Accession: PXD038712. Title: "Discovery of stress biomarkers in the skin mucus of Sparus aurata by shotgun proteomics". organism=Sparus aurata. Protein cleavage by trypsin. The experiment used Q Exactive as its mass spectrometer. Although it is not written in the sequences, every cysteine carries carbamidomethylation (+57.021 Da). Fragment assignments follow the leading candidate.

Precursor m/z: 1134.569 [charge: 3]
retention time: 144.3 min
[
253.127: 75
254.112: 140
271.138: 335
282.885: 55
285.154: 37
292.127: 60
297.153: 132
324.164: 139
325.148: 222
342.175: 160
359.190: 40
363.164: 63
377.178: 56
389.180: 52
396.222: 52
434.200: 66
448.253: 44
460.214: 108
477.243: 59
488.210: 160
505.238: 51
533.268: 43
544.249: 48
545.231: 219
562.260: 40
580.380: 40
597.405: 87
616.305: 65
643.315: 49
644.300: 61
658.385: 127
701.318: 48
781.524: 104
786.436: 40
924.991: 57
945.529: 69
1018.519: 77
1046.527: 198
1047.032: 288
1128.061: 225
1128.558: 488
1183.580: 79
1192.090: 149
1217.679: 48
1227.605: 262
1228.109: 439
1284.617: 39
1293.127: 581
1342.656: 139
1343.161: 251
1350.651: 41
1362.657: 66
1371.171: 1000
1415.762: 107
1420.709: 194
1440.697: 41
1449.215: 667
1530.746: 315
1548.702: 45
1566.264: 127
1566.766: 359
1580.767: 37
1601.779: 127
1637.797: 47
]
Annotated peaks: 1371.17: y24^2, 1449.22: y26^2, 1293.13: y22^2, 1128.56: precursor-H2O^3, 1228.11: y21^2+i, 1566.77: y28^2+i, 271.14: b3, 1530.75: y27^2, 1047.03: y18^2+i, 1227.61: y21^2, 1343.16: y23^2+i, 1128.06: y19^2, 325.15: b4-NH3, 545.23: b6-NH3, 1046.53: y18^2, 1420.71: y25^2, 342.18: b4, 488.21: b5-NH3, 1192.09: y20^2, 254.11: b3-NH3, 1342.66: y23^2, 324.16: b4-H2O, 1566.26: y28^2, 1601.78: y29^2, 1415.76: y12, 781.52: y7, 597.41: y5, 1183.58: y20-NH3^2, 253.13: b3-H2O, 1362.66: y24-NH3^2, 363.16: internal AQY, 644.30: b7-NH3, 292.13: internal QY, 477.24: a5, 924.99: y15^2, 377.18: internal AAAY, 505.24: b5, 643.32: b7-H2O, 544.25: b6-H2O, 701.32: b8-NH3, 1440.70: y26-NH3^2, 580.38: y5-NH3, 786.44: y13^2, 562.26: b6, 1284.62: y22-NH3^2
Ranked matches:
1. QAAAYGVGVMAQYGGENYRPFCTEAIPLLVR [confident, 99%]
Modifications: only the fixed ones; Molecular formula: C152H233N41O44S2; Theoretical neutral mass: 3400.6697 Da; Share of listed intensity explained: 88%; Bonds covered: 17 of 30; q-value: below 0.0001; Organism: Sparus aurata; Stretches of unproven order: Q1-A2, G14-E16, N17-Y18, P20-E24, A25-I26, P27-R31